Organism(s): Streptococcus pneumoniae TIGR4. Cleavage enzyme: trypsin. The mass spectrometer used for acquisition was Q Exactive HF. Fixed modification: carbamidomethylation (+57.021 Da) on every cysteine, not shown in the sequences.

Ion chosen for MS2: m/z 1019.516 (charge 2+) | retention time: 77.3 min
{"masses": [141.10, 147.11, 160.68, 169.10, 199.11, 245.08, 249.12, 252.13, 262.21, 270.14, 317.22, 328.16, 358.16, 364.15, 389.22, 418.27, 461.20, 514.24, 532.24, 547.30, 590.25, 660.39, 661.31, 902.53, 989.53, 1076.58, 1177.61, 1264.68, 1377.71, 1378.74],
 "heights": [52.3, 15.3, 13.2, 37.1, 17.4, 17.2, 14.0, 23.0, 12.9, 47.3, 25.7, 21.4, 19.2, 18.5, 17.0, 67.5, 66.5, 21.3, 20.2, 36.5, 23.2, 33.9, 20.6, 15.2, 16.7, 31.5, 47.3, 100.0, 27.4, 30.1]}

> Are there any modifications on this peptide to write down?
No modification to report.

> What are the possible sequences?
APTFDELSTSSEILETGIK
Match probability: 99%
Other possibilities: none

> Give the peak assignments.
1264.68 is y12; 418.27 is y4; 461.20 is internal-PTFD; 141.10 is a2; 270.14 is b3; 1177.61 is y11; 169.10 is b2; 547.30 is y5; 660.39 is y6; 1076.58 is y10; 317.22 is y3; 252.13 is b3-H2O; 514.24 is b5-H2O; 532.24 is b5; 358.16 is internal-DEL; 364.15 is internal-TFD; 199.11 is internal-PT; 245.08 is internal-DE; 989.53 is y9; 147.11 is y1; 902.53 is y8; 249.12 is internal-TF

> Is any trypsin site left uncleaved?
No, none.

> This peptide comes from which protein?
ATP synthase subunit beta (atpD, Q97PT6), residues 119 to 137.